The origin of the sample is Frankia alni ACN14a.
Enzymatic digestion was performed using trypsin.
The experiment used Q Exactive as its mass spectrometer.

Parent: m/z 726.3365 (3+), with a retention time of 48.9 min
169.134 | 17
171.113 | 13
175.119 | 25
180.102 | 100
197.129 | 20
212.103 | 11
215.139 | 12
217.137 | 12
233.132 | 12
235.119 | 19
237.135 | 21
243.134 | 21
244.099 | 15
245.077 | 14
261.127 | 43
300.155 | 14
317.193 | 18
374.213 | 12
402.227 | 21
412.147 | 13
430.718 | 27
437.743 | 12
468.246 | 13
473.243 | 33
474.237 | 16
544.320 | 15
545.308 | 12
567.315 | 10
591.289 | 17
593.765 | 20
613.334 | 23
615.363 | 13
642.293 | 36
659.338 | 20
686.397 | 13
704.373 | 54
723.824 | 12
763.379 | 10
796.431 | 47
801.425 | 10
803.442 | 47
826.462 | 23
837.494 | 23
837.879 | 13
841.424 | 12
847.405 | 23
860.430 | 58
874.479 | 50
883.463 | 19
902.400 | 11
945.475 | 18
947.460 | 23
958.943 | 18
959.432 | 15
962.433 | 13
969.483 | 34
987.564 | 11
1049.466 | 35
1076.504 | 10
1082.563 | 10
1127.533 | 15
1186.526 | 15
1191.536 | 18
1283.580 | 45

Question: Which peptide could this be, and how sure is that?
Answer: IM[Oxidation]LEIDYPHSDSTWPNSR
Certainty: 0.99

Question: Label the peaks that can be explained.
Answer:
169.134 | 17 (none)
171.113 | 13 (none)
175.119 | 25 (y1)
180.102 | 100 (none)
197.129 | 20 (b2-CH4SO)
212.103 | 11 (none)
215.139 | 12 (none)
217.137 | 12 (none)
233.132 | 12 (a2)
235.119 | 19 (none)
237.135 | 21 (none)
243.134 | 21 (none)
244.099 | 15 (none)
245.077 | 14 (none)
261.127 | 43 (b2)
300.155 | 14 (none)
317.193 | 18 (none)
374.213 | 12 (b3)
402.227 | 21 (none)
412.147 | 13 (none)
430.718 | 27 (none)
437.743 | 12 (none)
468.246 | 13 (none)
473.243 | 33 (y4)
474.237 | 16 (none)
544.320 | 15 (none)
545.308 | 12 (none)
567.315 | 10 (none)
591.289 | 17 (none)
593.765 | 20 (y10(2+))
613.334 | 23 (none)
615.363 | 13 (none)
642.293 | 36 (y11(2+))
659.338 | 20 (none)
686.397 | 13 (none)
704.373 | 54 (none)
723.824 | 12 (y12(2+))
763.379 | 10 (none)
796.431 | 47 (none)
801.425 | 10 (none)
803.442 | 47 (none)
826.462 | 23 (none)
837.494 | 23 (none)
837.879 | 13 (y14(2+))
841.424 | 12 (none)
847.405 | 23 (y7)
860.430 | 58 (none)
874.479 | 50 (none)
883.463 | 19 (none)
902.400 | 11 (y15(2+))
945.475 | 18 (none)
947.460 | 23 (none)
958.943 | 18 (y16(2+))
959.432 | 15 (none)
962.433 | 13 (y8)
969.483 | 34 (none)
987.564 | 11 (none)
1049.466 | 35 (y9)
1076.504 | 10 (none)
1082.563 | 10 (none)
1127.533 | 15 (none)
1186.526 | 15 (y10)
1191.536 | 18 (none)
1283.580 | 45 (y11)
Another precursor seems to contribute: VHPDAALVALDESPAM[Oxidation]LDAAR, charge 3, m/z 726.70; its peaks: b2 237.135, y3 317.193, y5 545.308, b6 591.289, b7 704.373, y7 763.379, b8 803.442, y8 860.430, b9 874.479, y9 947.460, b10 987.564, y10 1076.504, y11 1191.536